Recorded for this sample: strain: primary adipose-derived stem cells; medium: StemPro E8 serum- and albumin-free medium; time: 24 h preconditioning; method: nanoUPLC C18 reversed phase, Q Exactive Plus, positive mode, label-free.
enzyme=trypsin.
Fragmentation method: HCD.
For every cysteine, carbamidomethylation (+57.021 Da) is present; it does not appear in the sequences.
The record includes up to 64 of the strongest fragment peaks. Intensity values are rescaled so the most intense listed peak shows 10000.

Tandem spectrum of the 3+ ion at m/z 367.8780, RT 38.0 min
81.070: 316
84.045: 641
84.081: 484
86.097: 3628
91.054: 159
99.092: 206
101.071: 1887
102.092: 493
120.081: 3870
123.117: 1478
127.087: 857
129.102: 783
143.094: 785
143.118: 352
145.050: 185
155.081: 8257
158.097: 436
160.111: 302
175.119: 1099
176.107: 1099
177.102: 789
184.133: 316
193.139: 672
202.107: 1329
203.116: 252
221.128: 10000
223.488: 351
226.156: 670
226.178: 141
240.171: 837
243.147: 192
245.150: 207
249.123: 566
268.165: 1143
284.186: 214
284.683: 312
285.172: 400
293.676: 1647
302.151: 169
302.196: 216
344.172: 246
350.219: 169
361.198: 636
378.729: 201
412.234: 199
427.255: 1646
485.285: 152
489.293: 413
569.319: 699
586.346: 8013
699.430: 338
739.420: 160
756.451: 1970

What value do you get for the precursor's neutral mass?
Neutral mass: 1100.612 Da; formula: (m/z − 1.00728) × 3.

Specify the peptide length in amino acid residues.
A total of 9 residues.

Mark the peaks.
| m/z | ion |
|---|---|
| 175.119 | y1+ +R |
| 361.198 | y2+ +W |
| 489.293 | y3+ +K |
| 245.150 | y3++ |
| 586.346 | y4+ +P |
| 293.676 | y4++ |
| 699.430 | y5+ +I |
| 350.219 | y5++ |
| 756.451 | y6+ +G |
| 378.729 | y6++ |
| 427.255 | y7++ +P |
| 285.172 | y7+++ |
| 249.123 | b2+ +TF |
| 344.172 | y2-NH3+ |
| 569.319 | y4-NH3+ |
| 739.420 | y6-NH3+ |
| 221.128 | a2+ |
| 127.087 | int PG-CO |
| 155.081 | int PG |
| 226.156 | int PK |
| 268.165 | int PGI |
| 302.151 | int FPG |
| 412.234 | int PKW |
| 84.081 | K-NH3 immonium |
| 86.097 | L/I immonium |
| 120.081 | F immonium |

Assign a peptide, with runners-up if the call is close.
TFPGIPKWR (near certain, 99%)